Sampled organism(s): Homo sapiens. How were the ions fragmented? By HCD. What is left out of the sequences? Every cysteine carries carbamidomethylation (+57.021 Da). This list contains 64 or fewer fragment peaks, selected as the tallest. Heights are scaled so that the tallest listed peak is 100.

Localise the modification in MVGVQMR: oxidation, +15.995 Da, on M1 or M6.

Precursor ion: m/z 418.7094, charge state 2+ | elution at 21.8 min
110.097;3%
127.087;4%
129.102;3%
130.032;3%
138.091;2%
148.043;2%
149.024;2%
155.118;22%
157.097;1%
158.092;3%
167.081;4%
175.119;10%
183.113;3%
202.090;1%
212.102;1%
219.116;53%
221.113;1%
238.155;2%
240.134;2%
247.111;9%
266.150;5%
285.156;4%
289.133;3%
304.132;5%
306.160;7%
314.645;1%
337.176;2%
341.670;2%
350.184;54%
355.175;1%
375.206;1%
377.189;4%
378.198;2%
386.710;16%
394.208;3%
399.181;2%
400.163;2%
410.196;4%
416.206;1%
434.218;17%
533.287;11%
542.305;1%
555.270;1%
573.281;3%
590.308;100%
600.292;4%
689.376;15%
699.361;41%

Judged by y3 at 434.218, y5 at 590.308 and y6 at 689.376, the fit is to M1 and not to M6. The position is M1, as in M[Oxidation]VGVQMR.

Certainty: 99%
Interpreted peaks: 175.119 [y1 +R]; 306.160 [y2 +M]; 434.218 [y3 +Q]; 533.287 [y4 +V]; 590.308 [y5 +G]; 689.376 [y6 +V]; 247.111 [b2 +M[Oxidation]V]; 304.132 [b3 +G]; 158.092 [y1-NH3]; 289.133 [y2-NH3]; 416.206 [y3-H2O]; 573.281 [y5-NH3]; 183.113 [b2-CH4SO]; 240.134 [b3-CH4SO]; 219.116 [a2]; 386.710 [precursor-CH4SO^2]; 410.196 [precursor-NH3^2]; 129.102 [int. VG-CO]; 157.097 [int. VG]; 285.156 [int. GVQ]